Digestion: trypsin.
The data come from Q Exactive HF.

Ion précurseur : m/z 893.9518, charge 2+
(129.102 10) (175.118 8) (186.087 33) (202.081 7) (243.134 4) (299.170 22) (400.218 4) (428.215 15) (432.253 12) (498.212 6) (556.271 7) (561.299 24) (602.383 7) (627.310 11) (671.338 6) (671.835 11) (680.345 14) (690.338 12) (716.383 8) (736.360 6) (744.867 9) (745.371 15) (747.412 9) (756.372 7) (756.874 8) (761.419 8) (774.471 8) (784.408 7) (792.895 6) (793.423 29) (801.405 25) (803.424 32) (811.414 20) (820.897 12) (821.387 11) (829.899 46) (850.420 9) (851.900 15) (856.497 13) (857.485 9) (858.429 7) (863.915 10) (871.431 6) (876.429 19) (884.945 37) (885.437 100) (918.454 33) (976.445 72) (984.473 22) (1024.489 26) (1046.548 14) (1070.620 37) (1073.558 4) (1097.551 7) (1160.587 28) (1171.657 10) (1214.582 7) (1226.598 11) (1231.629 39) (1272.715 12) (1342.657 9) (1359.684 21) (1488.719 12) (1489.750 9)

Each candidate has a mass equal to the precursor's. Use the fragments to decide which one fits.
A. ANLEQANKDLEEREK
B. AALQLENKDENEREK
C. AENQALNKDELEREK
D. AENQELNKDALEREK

A: ANLEQANKDLEEREK.

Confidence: confident, 99%
Peak annotations: y3 (432.253), y4 (561.299), y5 (690.338), y6 (803.424), y7 (918.454), y8 (1046.548), y9 (1160.587), y10 (1231.629), y11 (1359.684), y11^2+ (680.345), y12 (1488.719), y12^2+ (744.867), y13^2+ (801.405), y14^2+ (858.429), b2 (186.087), b3 (299.170), b4 (428.215), b5 (556.271), b6 (627.310), b9 (984.473), b10 (1097.551), b11 (1226.598), b13^2+ (756.372), b14^2+ (820.897), y1-H2O (129.102), y10-NH3 (1214.582), y11-NH3 (1342.657), y11-H2O^2+ (671.338), y11-NH3^2+ (671.835), y12-NH3^2+ (736.360), y13-NH3^2+ (792.895), a4 (400.218), precursor-H2O^2+ (884.945), precursor-NH3^2+ (885.437), internal LE (243.134), y12^2+ isotope (745.371), b13^2+ isotope (756.874)